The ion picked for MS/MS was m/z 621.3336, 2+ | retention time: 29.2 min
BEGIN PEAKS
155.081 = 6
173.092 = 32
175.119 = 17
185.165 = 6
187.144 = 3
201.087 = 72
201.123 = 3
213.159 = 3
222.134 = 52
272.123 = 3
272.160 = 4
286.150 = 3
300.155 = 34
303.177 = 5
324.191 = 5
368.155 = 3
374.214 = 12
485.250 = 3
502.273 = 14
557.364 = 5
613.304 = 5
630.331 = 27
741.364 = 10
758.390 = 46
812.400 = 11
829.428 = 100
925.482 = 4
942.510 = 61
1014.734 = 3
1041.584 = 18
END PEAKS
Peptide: AEVLAQQQAQR [high]
Elemental formula: C51H88N18O18; Calculated monoisotopic mass: 1240.6524 Da; Neutral mass: 1240.653 Da
What each peak is:
BEGIN PEAKS
155.081 = 6 unassigned
173.092 = 32 a2
175.119 = 17 y1
185.165 = 6 internal VL-CO
187.144 = 3 unassigned
201.087 = 72 b2
201.123 = 3 unassigned
213.159 = 3 internal VL
222.134 = 52 unassigned
272.123 = 3 unassigned
272.160 = 4 a3
286.150 = 3 y2-NH3
300.155 = 34 b3
303.177 = 5 y2
324.191 = 5 unassigned
368.155 = 3 unassigned
374.214 = 12 y3
485.250 = 3 y4-NH3
502.273 = 14 y4
557.364 = 5 unassigned
613.304 = 5 y5-NH3
630.331 = 27 y5
741.364 = 10 y6-NH3
758.390 = 46 y6
812.400 = 11 y7-NH3
829.428 = 100 y7
925.482 = 4 y8-NH3
942.510 = 61 y8
1014.734 = 3 unassigned
1041.584 = 18 y9
END PEAKS

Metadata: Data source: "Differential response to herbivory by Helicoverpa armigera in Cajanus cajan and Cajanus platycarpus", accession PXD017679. The sample was obtained from Cajanus cajan. Protease: trypsin. Acquisition instrument: Q Exactive HF.